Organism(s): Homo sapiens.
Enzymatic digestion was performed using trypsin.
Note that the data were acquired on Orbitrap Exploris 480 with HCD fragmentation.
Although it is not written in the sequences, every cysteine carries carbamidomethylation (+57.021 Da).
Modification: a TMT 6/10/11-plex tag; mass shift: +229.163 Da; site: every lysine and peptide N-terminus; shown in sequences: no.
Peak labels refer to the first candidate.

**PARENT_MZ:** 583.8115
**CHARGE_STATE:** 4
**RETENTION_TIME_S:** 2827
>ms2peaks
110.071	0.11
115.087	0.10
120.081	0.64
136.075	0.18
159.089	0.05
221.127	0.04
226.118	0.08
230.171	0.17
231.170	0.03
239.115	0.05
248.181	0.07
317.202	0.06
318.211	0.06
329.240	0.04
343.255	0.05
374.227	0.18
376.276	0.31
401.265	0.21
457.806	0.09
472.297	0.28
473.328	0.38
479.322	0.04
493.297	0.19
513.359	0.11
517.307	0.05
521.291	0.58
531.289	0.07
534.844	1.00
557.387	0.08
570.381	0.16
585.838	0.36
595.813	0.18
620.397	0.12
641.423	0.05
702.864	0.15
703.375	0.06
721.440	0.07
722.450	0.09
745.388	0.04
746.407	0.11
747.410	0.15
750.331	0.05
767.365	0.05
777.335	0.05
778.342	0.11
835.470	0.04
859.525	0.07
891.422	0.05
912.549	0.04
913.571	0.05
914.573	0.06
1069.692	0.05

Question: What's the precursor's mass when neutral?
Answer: Subtract 1.00728 from the m/z and multiply the result by 4: 2331.217 Da.

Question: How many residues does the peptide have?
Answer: 16 residues in total.

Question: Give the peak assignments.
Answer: {"376.28": "y1+", "473.33": "y2+", "620.40": "y3+", "721.44": "y4+", "317.20": "b1+", "374.23": "b2+", "521.29": "b3+", "746.41": "b5+", "493.30": "a3+", "110.07": "immonium H", "120.08": "immonium F", "230.17": "cleaved tag"}

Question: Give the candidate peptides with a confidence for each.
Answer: SGFPQVSM(ox)FFTHTFPK - confident, 99%